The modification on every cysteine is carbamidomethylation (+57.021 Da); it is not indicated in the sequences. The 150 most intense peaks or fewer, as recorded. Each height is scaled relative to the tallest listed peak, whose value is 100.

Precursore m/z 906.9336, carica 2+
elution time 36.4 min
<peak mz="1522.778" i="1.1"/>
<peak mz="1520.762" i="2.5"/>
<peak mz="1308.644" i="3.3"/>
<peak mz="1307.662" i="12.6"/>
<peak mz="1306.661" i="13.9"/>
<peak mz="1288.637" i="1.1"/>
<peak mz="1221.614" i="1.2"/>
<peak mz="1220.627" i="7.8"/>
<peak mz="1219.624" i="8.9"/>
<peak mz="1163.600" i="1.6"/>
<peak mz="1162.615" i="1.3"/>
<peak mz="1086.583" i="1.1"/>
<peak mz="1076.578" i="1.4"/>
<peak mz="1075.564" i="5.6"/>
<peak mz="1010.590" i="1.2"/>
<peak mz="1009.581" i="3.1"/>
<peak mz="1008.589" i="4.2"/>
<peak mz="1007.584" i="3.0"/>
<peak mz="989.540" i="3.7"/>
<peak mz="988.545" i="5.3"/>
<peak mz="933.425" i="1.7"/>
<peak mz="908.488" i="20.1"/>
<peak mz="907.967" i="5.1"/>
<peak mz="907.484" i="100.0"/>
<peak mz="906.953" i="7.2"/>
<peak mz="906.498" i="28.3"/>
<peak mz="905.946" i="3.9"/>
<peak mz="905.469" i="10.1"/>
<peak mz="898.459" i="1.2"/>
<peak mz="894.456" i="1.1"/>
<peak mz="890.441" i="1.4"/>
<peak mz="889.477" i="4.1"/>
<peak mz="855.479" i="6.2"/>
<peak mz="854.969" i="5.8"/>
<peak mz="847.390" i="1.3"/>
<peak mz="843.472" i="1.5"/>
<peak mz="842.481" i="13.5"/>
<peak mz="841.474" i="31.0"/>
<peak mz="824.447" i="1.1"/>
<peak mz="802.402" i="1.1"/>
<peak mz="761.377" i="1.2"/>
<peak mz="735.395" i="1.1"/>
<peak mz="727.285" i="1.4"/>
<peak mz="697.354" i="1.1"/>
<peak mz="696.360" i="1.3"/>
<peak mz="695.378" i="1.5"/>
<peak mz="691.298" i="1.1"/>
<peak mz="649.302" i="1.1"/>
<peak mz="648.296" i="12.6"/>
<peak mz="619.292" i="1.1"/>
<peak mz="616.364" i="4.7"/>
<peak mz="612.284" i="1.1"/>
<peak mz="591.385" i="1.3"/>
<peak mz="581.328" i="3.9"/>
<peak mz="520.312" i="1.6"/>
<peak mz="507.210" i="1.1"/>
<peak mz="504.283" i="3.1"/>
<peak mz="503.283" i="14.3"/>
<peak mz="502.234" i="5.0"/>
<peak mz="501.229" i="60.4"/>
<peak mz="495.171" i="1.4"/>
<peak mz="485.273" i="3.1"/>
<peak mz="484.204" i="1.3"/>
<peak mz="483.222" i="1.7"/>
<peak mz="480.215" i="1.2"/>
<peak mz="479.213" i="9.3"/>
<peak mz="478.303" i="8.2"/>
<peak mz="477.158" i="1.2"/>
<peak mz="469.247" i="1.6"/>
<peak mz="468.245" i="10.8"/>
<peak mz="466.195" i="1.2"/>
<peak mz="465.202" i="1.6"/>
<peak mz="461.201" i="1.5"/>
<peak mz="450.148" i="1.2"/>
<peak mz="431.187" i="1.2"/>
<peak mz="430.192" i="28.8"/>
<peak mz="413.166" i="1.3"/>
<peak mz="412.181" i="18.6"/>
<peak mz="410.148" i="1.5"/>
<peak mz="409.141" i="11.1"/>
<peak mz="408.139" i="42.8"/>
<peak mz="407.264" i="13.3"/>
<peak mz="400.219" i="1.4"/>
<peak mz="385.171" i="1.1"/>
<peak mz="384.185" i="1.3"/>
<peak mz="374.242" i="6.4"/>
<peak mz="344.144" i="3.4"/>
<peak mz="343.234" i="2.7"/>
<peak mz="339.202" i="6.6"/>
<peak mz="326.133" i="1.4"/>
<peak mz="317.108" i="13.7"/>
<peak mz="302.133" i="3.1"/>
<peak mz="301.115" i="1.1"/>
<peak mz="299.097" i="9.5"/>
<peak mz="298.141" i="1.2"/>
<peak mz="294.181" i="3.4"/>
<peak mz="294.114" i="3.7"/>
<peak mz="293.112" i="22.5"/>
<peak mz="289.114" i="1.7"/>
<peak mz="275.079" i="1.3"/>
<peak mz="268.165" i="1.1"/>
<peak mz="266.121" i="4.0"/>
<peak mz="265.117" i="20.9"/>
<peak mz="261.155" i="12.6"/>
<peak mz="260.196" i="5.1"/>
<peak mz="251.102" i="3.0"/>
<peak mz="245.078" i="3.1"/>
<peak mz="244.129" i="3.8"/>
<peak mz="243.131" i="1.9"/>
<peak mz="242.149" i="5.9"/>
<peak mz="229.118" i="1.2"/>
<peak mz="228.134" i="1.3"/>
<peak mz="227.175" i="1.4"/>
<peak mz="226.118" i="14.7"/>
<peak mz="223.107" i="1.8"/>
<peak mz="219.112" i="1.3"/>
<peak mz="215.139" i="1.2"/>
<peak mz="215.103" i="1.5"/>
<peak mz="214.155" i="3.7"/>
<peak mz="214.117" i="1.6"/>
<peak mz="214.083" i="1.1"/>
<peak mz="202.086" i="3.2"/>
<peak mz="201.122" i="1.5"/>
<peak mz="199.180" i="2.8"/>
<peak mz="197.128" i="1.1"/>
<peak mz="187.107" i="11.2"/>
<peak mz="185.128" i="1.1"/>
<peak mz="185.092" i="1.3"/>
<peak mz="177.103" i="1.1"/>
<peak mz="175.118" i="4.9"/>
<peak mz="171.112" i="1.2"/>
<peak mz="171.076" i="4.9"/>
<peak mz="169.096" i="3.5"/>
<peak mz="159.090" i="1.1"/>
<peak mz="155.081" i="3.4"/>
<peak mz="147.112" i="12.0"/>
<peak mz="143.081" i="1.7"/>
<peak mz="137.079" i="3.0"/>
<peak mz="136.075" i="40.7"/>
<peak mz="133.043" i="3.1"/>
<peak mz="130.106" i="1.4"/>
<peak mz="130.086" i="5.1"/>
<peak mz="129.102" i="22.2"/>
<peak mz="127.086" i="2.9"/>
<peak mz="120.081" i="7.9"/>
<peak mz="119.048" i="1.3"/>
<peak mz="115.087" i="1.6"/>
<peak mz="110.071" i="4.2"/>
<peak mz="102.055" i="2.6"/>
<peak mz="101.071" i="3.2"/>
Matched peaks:
m/z 101.071: immonium Q
m/z 102.055: immonium E
m/z 120.081: immonium F
m/z 129.102: y1-H2O
m/z 130.086: y1-NH3
m/z 130.106: y1-H2O iso1
m/z 136.075: immonium Y
m/z 137.079: immonium Y iso1
m/z 147.112: y1
m/z 169.096: int. VS-H2O
m/z 187.107: int. VS
m/z 214.155: int. QI-CO
m/z 215.103: int. DV
m/z 215.139: int. IE-CO
m/z 226.118: int. PQ
m/z 228.134: int. IN
m/z 242.149: int. QI
m/z 243.131: int. IE
m/z 244.129: y2-NH3
m/z 245.078: int. ED
m/z 261.155: y2
m/z 265.117: a2
m/z 266.121: a2 iso1
m/z 293.112: b2
m/z 294.114: b2 iso1
m/z 302.133: int. DVS
m/z 326.133: int. EDV-H2O
m/z 339.202: int. PQI
m/z 344.144: int. EDV
m/z 374.242: y3
m/z 408.139: b3
m/z 409.141: b3 iso1
m/z 410.148: b3 iso2
m/z 468.245: int. PQIE
m/z 469.247: int. PQIE iso1
m/z 479.213: a4
m/z 480.215: a4 iso1
m/z 485.273: y4-H2O
m/z 503.283: y4
m/z 504.283: y4 iso1
m/z 507.210: b4
m/z 581.328: int. PQIEI
m/z 616.364: y5
m/z 824.447: y7-NH3
m/z 841.474: y7
m/z 842.481: y7 iso1
m/z 988.545: y8
m/z 1075.564: y9
m/z 1162.615: y10
m/z 1219.624: y11
m/z 1220.627: y11 iso1
m/z 1288.637: y12-H2O
m/z 1306.661: y12
m/z 1307.662: y12 iso1
m/z 1520.762: y14
Potential peptides:
1. YEDVSGSSFPQIEINK 99%
Elemental formula: C80H121N19O29
Error: -2.8 ppm
Source protein: DnaJ homolog subfamily C member 11 (DNAJC11, Q9NVH1)
Organism: Homo sapiens
Precursor neutral mass: 1811.853 Da

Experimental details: The sample derives from Homo sapiens. The sample: run type: fraction series; strain: MHCC97H; material: cells; health: hepatocellular carcinoma; method: Q Exactive, data-dependent LC-MS/MS. The spectra were recorded with HCD fragmentation.